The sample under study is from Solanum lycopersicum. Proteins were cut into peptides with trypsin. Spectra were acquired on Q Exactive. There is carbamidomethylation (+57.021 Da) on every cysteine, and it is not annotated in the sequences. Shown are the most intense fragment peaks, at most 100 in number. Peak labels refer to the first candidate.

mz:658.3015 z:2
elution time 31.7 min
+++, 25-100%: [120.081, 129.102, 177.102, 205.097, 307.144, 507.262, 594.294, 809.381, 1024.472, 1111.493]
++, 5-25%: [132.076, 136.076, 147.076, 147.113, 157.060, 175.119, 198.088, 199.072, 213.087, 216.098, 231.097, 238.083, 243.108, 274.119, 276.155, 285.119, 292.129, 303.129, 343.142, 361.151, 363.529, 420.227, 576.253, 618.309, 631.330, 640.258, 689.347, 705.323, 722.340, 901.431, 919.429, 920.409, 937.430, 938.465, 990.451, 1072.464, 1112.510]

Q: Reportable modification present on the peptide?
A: No, none to report.

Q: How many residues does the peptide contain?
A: Length: 12 residues.

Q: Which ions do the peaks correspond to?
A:
  120.081 immonium F
  129.102 y(1)-H2O
  147.113 y(1)
  177.102 a(2)
  198.088 internal SQ-H2O
  205.097 b(2)
  216.098 internal SQ
  274.119 b(3)-H2O
  285.119 internal SSQ-H2O
  292.129 b(3)
  303.129 internal SSQ
  307.144 y(2)
  361.151 b(4)-H2O
  420.227 y(3)
  507.262 y(4)
  594.294 y(5)
  705.323 y(6)-NH3
  722.340 y(6)
  809.381 y(7)
  919.429 y(8)-H2O
  920.409 y(8)-NH3
  937.430 y(8)
  1024.472 y(9)
  1111.493 y(10)

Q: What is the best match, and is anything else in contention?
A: GFSSQSQSSLCK 99%

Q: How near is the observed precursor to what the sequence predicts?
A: Error +0.8 ppm vs. calculated m/z 658.3010.

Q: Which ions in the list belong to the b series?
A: b2 and b3.

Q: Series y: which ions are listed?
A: y1, y2, y3, y4, y5, y6, y7, y8, y9 and y10.